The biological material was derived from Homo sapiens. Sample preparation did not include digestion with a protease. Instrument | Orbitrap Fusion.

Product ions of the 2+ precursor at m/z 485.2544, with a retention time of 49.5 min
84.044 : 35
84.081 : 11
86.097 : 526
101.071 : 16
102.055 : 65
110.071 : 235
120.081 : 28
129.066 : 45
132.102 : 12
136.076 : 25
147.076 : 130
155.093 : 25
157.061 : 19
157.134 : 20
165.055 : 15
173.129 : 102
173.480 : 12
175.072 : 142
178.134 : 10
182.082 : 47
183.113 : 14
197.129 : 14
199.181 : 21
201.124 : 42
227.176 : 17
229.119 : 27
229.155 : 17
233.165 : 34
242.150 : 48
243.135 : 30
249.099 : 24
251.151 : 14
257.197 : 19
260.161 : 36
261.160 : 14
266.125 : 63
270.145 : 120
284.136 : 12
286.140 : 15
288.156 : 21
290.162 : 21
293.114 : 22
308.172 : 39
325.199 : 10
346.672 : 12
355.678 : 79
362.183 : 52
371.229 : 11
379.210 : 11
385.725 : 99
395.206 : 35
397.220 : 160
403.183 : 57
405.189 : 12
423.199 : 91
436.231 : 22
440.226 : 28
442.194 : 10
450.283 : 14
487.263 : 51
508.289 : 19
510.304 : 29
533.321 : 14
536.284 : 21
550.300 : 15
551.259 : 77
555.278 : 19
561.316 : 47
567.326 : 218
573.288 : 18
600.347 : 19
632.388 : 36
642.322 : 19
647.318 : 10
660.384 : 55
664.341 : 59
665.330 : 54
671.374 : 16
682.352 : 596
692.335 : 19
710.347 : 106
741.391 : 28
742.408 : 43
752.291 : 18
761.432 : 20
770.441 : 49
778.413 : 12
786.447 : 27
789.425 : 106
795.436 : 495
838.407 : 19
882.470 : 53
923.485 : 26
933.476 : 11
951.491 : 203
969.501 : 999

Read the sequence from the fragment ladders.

Precursor m/z 485.2544 at 2+ works out to 968.494 Da neutral mass.

We read the y series from the C-terminus, starting from water plus a proton (19.018):
y1 132.102: +113.084 = L/I
y2 260.161: +128.059 = Q
y3 397.220: +137.059 = H
y4 510.304: +113.084 = L/I
y5 567.326: +57.022 = G
y6 682.352: +115.026 = D
y7 795.436: +113.084 = L/I
y8 882.470: +87.034 = S
From the last y ion up to MH+: 87.03 = S

Here is the b series, read from the N-terminus and starting from a proton (1.007):
b2 175.072: +174.065 = maybe A + C, or S + S; order not shown
b3 288.156: +113.084 = L/I
b4 403.183: +115.027 = D
b6 573.288: +170.105 = maybe A + V, or G + L/I; order not shown
b7 710.347: +137.059 = H
b8 838.407: +128.060 = Q
Step from the last b ion to MH+ less water: 113.08 = L/I

The spectrum is assigned to SSIDGLHQI, calculated mass 968.493 Da. Telling L from I takes more than these masses.

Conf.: 99%
Peak identities:
prec+ 969.501
y6+ 682.352
imm L/I 86.097
y7+ 795.436
imm H 110.071
y5+ 567.326
y3+ 397.220
b2+ 175.072
a2+ 147.076
b3-H2O+ 270.145
b7+ 710.347
int SI-CO 173.129
int DGLH 423.199
b7++ 355.678
int HQ 266.125
y6-H2O+ 664.341
b4+ 403.183
y6-NH3+ 665.330
y8+ 882.470
y2-H2O+ 242.150
int SI 201.124
int GLH 308.172
y2+ 260.161
imm Q-NH3 84.044
y2-NH3+ 243.135
y4+ 510.304
int ID 229.119
int GLHQ 436.231
b3+ 288.156
b6-H2O+ 555.278
b2-H2O+ 157.061
b7-H2O+ 692.335
b8+ 838.407
b6+ 573.288
imm Q 101.071
y5-NH3+ 550.300
int IDG 286.140
int SI-H2O 183.113
int LH 251.151
y1+ 132.102
y7-NH3+ 778.413
b7-H2O++ 346.672
y3-H2O+ 379.210
b5-H2O+ 442.194